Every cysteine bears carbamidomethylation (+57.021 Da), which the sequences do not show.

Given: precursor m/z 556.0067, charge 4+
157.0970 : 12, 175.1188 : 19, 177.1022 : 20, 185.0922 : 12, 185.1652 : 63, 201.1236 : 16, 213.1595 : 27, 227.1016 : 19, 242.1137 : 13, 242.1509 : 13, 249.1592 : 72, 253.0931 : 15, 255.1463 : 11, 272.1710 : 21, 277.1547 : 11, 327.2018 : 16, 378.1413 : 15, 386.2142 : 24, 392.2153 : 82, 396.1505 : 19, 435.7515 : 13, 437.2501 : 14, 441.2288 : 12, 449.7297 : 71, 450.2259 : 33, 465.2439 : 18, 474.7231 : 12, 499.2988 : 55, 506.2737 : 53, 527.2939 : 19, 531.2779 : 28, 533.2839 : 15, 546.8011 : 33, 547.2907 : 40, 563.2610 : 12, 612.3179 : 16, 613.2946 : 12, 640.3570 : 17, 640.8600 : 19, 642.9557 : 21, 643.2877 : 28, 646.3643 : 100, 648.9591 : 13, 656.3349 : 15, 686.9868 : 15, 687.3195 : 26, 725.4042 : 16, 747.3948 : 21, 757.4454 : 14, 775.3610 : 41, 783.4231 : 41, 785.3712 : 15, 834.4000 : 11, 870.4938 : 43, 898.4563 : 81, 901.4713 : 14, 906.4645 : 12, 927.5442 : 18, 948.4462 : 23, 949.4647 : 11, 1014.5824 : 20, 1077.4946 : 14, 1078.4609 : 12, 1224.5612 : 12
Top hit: YLEEHPEVFEYEEHKDK [99%]
PTMs: none | Elemental formula: C101H141N23O34 | Monoisotopic mass: 2220.0011 Da | Mass error: -1.5 ppm | Bond coverage: 8 of 16 | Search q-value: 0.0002 | From protein: Pyruvate carboxylase n-terminal domain (pycB, O67483) | Residues: 439-455 | Observed mass: 2219.998 Da
Fragment matches:
  249.1592 a_2
  255.1463 y_4-H2O²⁺
  277.1547 b_2
  474.7231 y_7²⁺
  527.2939 y_4
  648.9591 y_15³⁺
  656.3349 y_5
  775.3610 y_12²⁺
  785.3712 y_6
  948.4462 y_7
  1077.4946 y_8
  1224.5612 y_9
Likely interfering peptide: VLDHFLNPR, 2+, precursor 555.81. Ions: y_1 175.1188, b_2 213.1595, y_2 272.1710, y_3 386.2142, b_4 465.2439, y_4 499.2988, b_5 612.3179, y_5 646.3643, y_6 783.4231, y_7 898.4563

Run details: The sample was taken from Aquifex aeolicus. Conditions of this sample: strain: VF5; material: cells; medium: SME mineral medium with thiosulfate under H2/CO2; time: late exponential phase; extract: total protein extract (5% SDS), S-Trap digestion. The protease used was trypsin. Mass spectrometer Q Exactive, fragmentation HCD.